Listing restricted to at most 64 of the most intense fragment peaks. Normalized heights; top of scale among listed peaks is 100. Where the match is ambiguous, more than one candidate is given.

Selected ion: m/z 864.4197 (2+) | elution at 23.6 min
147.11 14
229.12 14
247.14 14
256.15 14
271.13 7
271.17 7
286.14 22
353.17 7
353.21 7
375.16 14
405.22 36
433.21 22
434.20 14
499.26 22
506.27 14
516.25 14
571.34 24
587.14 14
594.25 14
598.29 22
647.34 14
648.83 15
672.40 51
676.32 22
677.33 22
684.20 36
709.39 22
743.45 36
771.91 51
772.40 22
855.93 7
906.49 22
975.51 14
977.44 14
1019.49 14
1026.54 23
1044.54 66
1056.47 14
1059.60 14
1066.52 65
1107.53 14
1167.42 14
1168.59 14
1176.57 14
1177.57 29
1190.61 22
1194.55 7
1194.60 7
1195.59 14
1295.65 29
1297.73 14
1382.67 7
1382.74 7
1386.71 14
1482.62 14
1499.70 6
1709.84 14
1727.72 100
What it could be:
1. LDGFTQC(cam)YATPDIVK	almost certain
PTMs: carbamidomethylation on C7
Monoisotopic mass: 1726.8236 Da
Precursor error: +0.7 ppm
Explained intensity: 29%
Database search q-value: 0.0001
Fragment ions: 147.11 [y1], 571.34 [y5], 672.40 [y6], 906.49 [y8], 1066.52 [y9], 1194.60 [y10], 1295.65 [y11], 1499.70 [y13], 229.12 [b2], 286.14 [b3], 433.21 [b4], 1176.57 [y10-H2O], 1177.57 [y10-NH3], 516.25 [b5-H2O], 434.20 [internal-GFTQ]

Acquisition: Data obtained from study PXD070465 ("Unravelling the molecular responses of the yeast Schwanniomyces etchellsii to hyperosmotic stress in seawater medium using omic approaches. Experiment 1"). Sample conditions: organism: Schwanniomyces etchellsii; strain: CECT 11406; material: yeast cells. Digestion: trypsin. The mass spectrometer used for acquisition was TripleTOF 6600+.